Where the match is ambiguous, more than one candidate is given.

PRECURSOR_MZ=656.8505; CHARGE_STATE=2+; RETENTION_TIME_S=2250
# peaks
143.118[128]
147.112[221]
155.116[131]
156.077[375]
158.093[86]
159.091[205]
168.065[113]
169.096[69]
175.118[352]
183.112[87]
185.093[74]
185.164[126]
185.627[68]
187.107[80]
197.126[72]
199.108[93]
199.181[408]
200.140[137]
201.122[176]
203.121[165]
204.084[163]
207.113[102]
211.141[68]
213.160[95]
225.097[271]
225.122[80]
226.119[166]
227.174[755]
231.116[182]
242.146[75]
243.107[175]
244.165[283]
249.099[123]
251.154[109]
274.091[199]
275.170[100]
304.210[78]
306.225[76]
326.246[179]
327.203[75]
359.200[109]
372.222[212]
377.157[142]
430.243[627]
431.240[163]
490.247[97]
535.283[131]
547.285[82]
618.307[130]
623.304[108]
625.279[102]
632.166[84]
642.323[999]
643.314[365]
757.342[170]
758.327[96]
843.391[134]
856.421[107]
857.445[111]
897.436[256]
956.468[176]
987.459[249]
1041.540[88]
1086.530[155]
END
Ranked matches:
1) ILVMVDPDAPSR [very high]
Mods: none | Calculated mass: 1311.6857 Da | Precursor mass error: +0.6 ppm | Backbone bonds with an ion: 8 of 11 | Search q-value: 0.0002 | Source protein: Phosphatidylethanolamine-binding protein 4 (PEBP4, Q96S96) | Protein's organism: Homo sapiens | Order taken from the database: P7-D8, P10-S11
Marked peaks: 175.118 (y1), 359.200 (y3), 430.243 (y4), 642.323 (y6), 757.342 (y7), 856.421 (y8), 987.459 (y9), 1086.530 (y10), 227.174 (b2), 326.246 (b3), 158.093 (y1-NH3), 199.181 (a2)

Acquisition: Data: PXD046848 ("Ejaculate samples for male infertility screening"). The sample material stems from Homo sapiens. Proteolytic enzyme: trypsin. Acquisition was done on Q Exactive HF.